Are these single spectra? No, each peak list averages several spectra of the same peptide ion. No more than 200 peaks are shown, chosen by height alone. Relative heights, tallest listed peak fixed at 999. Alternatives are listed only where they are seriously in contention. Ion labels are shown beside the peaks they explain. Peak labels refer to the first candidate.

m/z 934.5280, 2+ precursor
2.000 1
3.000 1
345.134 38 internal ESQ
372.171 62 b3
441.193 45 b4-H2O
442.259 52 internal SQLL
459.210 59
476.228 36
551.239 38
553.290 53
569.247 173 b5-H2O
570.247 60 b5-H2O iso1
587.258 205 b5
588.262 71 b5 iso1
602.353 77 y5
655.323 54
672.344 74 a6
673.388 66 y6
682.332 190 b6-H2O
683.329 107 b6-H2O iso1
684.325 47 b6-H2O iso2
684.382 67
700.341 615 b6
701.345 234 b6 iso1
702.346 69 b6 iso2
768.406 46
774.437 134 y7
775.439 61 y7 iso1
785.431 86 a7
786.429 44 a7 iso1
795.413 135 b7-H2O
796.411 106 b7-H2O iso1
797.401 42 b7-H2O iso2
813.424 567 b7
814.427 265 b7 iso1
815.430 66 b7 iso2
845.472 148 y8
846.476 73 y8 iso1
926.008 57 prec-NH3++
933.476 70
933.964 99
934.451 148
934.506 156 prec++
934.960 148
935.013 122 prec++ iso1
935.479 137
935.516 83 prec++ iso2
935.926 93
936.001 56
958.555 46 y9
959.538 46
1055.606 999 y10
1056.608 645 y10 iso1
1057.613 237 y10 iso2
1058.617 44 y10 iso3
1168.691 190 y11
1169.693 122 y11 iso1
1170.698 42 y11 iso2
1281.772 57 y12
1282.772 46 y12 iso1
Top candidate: EIESQLLPIATASLNIR
Probability: 99%
Runners-up: -
PTMs: none; Bond coverage: 9 of 16; Order taken from the database: E1-E3, S4-Q5, S13-R17

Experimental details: The sample was sourced from Zea mays. Fragmented using CID.